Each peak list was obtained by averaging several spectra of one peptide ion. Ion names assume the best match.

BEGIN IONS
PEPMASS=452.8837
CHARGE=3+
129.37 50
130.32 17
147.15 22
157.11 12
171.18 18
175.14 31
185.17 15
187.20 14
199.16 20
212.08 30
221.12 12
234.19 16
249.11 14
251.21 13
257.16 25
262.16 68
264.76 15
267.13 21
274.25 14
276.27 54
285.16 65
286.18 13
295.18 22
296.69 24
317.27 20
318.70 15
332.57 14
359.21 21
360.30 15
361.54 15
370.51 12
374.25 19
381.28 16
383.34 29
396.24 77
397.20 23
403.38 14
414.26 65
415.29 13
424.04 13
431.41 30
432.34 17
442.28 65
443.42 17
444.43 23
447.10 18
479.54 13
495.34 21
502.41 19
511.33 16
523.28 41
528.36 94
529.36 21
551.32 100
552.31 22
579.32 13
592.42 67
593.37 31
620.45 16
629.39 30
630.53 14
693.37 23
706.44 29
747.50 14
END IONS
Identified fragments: 147.15 (y(1) +K) | 234.19 (y(2) +S) | 381.28 (y(3) +M(+15.99)) | 495.34 (y(4) +N) | 592.42 (y(5) +P) | 296.69 (y(5)^2) | 693.37 (y(6) +T) | 285.16 (b(2) +HF) | 414.26 (b(3) +E) | 551.32 (b(4) +H) | 276.27 (b(4)^2) | 383.34 (b(6)^2 +LT) | 396.24 (b(3)-18) | 257.16 (a(2)) | 447.10 (p-18^3) | 397.20 (b(3)-18 13C) | 415.29 (b(3) 13C) | 552.31 (b(4) 13C) | 593.37 (y(5) 13C)
Best hit: HFEHLTPNM(+15.99)SK, 0.99
Modified residues: oxidation on M9
Formula: C59H89N17O18S
Share of listed intensity explained: 41%
Bond coverage: 9 of 10
Order taken from the database: H1-F2

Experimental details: The sample comes from Zea mays. MS2 fragmentation method: HCD. Fragment masses are of low resolution, good to about 0.5 m/z.